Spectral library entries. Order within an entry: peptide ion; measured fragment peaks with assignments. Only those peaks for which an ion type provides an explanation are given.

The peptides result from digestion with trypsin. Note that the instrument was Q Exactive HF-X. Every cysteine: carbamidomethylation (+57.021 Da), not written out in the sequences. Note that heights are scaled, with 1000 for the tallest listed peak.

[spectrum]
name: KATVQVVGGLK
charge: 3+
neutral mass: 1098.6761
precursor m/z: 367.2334
101.071 = 219 = Imm-Q,
129.102 = 1000 = y(1)-H2O,
130.086 = 185 = y(1)-NH3,
147.113 = 340 = y(1),
183.113 = 94 = b(2)-NH3,
200.140 = 110 = b(2),
214.119 = 93 = int. VGG,
228.134 = 47 = int. GGL,
260.197 = 82 = y(2),
264.661 = 62 = b(5)^2,
299.208 = 111 = y(3)-H2O,
301.187 = 88 = b(3),
317.218 = 70 = y(3),
327.203 = 45 = int. VQV,
372.261 = 39 = a(4),
374.240 = 661 = y(4),
382.245 = 65 = b(4)-H2O,
400.255 = 266 = b(4),
473.309 = 453 = y(5),
510.304 = 44 = b(5)-H2O,
511.287 = 66 = b(5)-NH3,
528.315 = 178 = b(5),
572.377 = 189 = y(6),
610.357 = 53 = b(6)-NH3,
627.382 = 127 = b(6),
683.410 = 57 = y(7)-NH3
P(correct): 0.99

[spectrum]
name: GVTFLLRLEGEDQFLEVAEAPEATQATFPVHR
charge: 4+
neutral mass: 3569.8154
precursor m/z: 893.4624
101.071 = 114 = Imm-Q,
102.055 = 134 = Imm-E,
110.071 = 159 = Imm-H,
120.081 = 1000 = Imm-F,
129.102 = 504 = a(2),
143.118 = 249 = int. VA-CO,
157.097 = 115 = b(2),
171.112 = 168 = int. VA,
175.119 = 245 = y(1),
199.107 = 88 = int. PE-CO,
201.087 = 154 = int. AE,
201.123 = 102 = int. VT,
215.139 = 111 = int. LE-CO,
221.128 = 99 = int. TF-CO,
227.102 = 134 = int. PE,
231.112 = 121 = int. TF-H2O,
233.165 = 120 = int. FL-CO,
243.133 = 181 = int. LE,
244.093 = 145 = int. DQ,
249.123 = 102 = int. TF,
258.144 = 144 = b(3),
261.159 = 100 = int. FL,
272.123 = 115 = int. AEA,
298.139 = 202 = int. EAP,
300.155 = 143 = int. LEG,
312.177 = 101 = y(2),
430.155 = 88 = int. GEDQ,
508.299 = 543 = y(4),
655.370 = 159 = y(5),
668.342 = 110 = y(12)-H2O^2,
677.348 = 648 = y(12)^2,
712.867 = 276 = y(13)^2,
756.415 = 273 = y(6),
777.387 = 151 = y(14)^2,
787.482 = 124 = b(7),
803.417 = 137 = b(14)^2,
803.912 = 186 = b(14)^2 isotope,
812.907 = 223 = y(15)^2,
827.452 = 316 = y(7),
862.439 = 109 = y(16)^2,
862.942 = 158 = y(16)^2 isotope,
900.566 = 108 = b(8),
926.960 = 136 = y(17)^2,
955.508 = 174 = y(8),
1029.610 = 386 = b(9),
1056.560 = 305 = y(9),
1127.596 = 124 = y(10),
1215.672 = 150 = b(11),
1256.635 = 100 = y(11),
1330.693 = 204 = b(12),
1353.689 = 658 = y(12),
1424.724 = 134 = y(13),
1458.760 = 218 = b(13),
1605.822 = 97 = b(14)
P(correct): 0.99